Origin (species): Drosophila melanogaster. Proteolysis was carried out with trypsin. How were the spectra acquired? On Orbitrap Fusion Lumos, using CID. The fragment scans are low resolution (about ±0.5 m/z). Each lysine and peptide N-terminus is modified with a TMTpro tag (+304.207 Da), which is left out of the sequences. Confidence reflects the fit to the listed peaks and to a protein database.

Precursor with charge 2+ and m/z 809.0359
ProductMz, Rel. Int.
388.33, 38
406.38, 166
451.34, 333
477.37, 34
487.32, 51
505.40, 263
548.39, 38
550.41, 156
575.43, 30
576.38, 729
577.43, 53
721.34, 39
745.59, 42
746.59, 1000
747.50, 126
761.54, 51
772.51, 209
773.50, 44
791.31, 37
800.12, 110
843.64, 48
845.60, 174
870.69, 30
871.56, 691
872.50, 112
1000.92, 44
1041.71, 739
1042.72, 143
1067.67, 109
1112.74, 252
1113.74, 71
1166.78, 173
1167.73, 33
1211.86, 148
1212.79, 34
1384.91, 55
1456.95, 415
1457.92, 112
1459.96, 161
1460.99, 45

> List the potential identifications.
1. TVAPVVPVVK, very high

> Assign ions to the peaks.
406.38 b1+
451.34 y1+
477.37 a2+
487.32 b2-H2O+
505.40 b2+
548.39 a3+
550.41 y2+
576.38 b3+
577.43 b3+ isotope
746.59 y4+
747.50 y4+ isotope
772.51 b5+
773.50 b5+ isotope
800.12 parent-H2O++
843.64 a6+
845.60 y5+
871.56 b6+
872.50 b6+ isotope
1041.71 y7+
1042.72 y7+ isotope
1067.67 b8+
1112.74 y8+
1113.74 y8+ isotope
1166.78 b9+
1167.73 b9+ isotope
1211.86 y9+
1212.79 y9+ isotope

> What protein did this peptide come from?
MIP30038p (Dmel\CG13040, Q9VV32), residues 76 to 85.

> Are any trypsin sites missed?
No, none.

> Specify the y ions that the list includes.
y1, y2, y4, y5, y7, y8 and y9.